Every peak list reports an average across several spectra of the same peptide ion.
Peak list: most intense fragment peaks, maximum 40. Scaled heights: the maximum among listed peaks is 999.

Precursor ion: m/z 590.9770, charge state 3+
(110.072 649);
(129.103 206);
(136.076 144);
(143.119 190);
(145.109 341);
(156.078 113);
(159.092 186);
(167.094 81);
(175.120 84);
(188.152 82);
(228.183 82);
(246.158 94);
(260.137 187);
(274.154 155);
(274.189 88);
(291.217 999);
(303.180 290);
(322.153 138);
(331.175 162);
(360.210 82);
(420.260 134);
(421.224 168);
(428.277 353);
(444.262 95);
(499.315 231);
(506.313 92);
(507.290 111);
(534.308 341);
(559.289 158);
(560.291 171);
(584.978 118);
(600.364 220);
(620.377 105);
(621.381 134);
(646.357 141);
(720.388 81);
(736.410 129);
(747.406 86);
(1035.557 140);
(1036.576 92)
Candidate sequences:
- (+144.10)-EFLWQEGHTAHK(+144.10) (0.99)
Modified residues: an iTRAQ 4-plex tag on the N-terminus and an iTRAQ 4-plex tag on K12
Molecular formula: C76[13C]6H119N21[15N]2O21
Explained intensity: 56%
Organism: Plasmodium falciparum
Explained peaks:
y1: 291.217
y2: 428.277
y3: 499.315
y4: 600.364
b1: 274.154
b2: 421.224
b3: 534.308
b4: 720.388
y1-NH3: 274.189
y5-H2O 2+: 360.210
a1: 246.158
a3: 506.313
parent-H2O 3+: 584.978
Imm-H: 110.072
Imm-W: 159.092
intact tag: 145.109

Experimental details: The sample is from Plasmodium falciparum. Fragment ions were generated by HCD.